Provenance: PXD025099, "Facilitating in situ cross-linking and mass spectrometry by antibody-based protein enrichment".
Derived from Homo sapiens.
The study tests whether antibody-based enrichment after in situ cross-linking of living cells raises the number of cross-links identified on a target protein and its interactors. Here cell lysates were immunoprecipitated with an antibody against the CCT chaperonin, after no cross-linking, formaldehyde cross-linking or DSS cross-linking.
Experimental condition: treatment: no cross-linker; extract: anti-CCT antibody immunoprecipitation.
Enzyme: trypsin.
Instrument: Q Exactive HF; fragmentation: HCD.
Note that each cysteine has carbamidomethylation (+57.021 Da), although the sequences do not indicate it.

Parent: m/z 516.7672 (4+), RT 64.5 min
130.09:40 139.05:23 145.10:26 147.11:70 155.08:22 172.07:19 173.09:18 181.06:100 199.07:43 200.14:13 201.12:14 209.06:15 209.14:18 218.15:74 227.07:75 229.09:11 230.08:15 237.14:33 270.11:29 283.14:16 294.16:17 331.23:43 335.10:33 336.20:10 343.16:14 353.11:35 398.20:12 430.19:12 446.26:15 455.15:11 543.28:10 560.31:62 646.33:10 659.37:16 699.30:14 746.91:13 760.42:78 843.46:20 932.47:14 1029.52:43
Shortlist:
1. EDGNGVHVVKPGDTVNDIAK (confidence 0.99)
Error: +5.5 ppm
Share of listed intensity explained: 70%
Backbone bonds with an ion: 10 of 19
Organism: Staphylococcus aureus
Ion assignments:
- y1-NH3, 130.09
- y1, 147.11
- PG internal, 155.08
- GN internal, 172.07
- y2-H2O, 200.14
- y2-NH3, 201.12
- VH-CO internal, 209.14
- y2, 218.15
- b2-H2O, 227.07
- GNG internal, 229.09
- ND internal, 230.08
- VH internal, 237.14
- PGD internal, 270.11
- GVH internal, 294.16
- y3, 331.23
- VHV internal, 336.20
- NDI internal, 343.16
- KPGD internal, 398.20
- DTVN internal, 430.19
- y4, 446.26
- b5-H2O, 455.15
- y5-NH3, 543.28
- y5, 560.31
- y6, 659.37
- y14++, 746.91
- y7, 760.42
- y9, 932.47
- y10, 1029.52